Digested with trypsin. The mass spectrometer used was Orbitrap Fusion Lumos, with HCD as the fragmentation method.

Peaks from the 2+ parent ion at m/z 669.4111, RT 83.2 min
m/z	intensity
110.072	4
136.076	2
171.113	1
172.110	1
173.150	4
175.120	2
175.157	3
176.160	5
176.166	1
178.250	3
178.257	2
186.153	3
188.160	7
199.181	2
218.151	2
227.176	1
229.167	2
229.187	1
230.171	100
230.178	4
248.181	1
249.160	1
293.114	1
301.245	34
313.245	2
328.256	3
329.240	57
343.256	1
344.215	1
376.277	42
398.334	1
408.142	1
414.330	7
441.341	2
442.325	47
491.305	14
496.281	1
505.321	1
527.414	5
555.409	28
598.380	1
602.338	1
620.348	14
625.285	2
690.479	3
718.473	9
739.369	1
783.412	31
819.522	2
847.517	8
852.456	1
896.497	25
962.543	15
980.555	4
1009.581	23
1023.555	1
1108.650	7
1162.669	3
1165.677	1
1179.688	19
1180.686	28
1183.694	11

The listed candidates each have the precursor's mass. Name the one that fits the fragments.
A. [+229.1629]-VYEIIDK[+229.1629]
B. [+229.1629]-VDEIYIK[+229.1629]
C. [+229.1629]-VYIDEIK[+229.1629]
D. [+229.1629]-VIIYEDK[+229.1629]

(D)

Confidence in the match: 0.99
Matched peaks: 230.171 cleaved tag | 329.240 b1 | 442.325 b2 | 376.277 y1 | 301.245 a1 | 783.412 y4 | 555.409 b3 | 896.497 y5 | 1009.581 y6 | 962.543 b6 | 491.305 y2 | 620.348 y3 | 718.473 b4 | 847.517 b5 | 414.330 a2 | 527.414 a3 | 690.479 a4 | 819.522 a5 | 199.181 int. II-CO | 136.076 immonium Y | 602.338 y3-H2O | 408.142 int. YED | 227.176 int. II | 293.114 int. YE